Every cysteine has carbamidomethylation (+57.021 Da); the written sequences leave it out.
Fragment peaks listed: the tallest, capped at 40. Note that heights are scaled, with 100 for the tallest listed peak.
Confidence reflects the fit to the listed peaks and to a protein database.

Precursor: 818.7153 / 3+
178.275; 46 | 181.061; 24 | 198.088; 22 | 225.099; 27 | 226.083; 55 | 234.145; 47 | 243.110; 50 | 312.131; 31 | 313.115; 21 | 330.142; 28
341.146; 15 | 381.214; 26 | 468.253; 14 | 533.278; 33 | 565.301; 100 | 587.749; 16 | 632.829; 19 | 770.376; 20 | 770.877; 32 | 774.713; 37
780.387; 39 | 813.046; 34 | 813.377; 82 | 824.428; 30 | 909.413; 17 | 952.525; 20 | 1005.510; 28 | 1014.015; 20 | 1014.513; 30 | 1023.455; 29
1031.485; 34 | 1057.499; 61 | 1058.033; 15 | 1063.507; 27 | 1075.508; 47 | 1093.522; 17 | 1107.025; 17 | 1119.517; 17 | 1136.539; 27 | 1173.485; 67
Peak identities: no assignments
Putative peptide: no confident match
Neutral mass: 2453.124 Da

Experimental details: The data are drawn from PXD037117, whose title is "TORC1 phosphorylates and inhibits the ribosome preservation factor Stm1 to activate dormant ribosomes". The study covers Saccharomyces cerevisiae and Homo sapiens. Sample conditions: extract: phosphopeptides (Fe(III)-IMAC enrichment). MS/MS acquired on Orbitrap Fusion Lumos.